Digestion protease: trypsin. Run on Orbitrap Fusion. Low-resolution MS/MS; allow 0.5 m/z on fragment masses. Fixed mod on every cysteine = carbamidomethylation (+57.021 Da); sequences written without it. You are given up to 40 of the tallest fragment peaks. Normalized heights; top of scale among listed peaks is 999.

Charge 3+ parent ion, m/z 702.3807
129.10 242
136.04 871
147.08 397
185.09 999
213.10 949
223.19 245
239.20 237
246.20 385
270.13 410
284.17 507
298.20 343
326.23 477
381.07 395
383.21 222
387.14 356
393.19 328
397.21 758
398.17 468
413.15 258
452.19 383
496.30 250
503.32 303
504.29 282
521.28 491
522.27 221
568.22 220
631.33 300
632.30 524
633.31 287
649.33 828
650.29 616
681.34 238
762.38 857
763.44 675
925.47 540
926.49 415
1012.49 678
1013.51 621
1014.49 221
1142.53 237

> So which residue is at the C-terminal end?
Lysine (K)

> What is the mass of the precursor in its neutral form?
Using (m/z − 1.00728) × 3, the mass is 2104.120 Da.

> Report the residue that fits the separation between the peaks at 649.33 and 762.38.
That is a gap of 113.05, so it matches leucine or isoleucine (L/I) (residue mass 113.08).

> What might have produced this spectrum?
VLLAVQGPDAESYIQQFVK
Chance of being right: 0.99
Alternatives: n/a

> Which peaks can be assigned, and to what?
y(1)-H2O (129.10), imm(Y) (136.04), y(1) (147.08), a(2) (185.09), b(2) (213.10), y(2) (246.20), a(3) (298.20), b(3) (326.23), y(3) (393.19), b(4) (397.21), b(5) (496.30), y(4)-H2O (503.32), y(4) (521.28), y(4) isotope (522.27), y(5)-H2O (631.33), y(5) (649.33), b(7) (681.34), y(6) (762.38), y(7) (925.47), y(8) (1012.49)

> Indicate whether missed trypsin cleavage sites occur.
No missed cleavages.

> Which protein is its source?
Aminomethyltransferase (gcvT, Q113P0), residues 159 to 177.

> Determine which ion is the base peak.
m/z 185.09 = a(2); the first 2 residues (VL), charge 1+, minus CO.

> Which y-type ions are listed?
y1, y2, y3, y4, y5, y6, y7 and y8.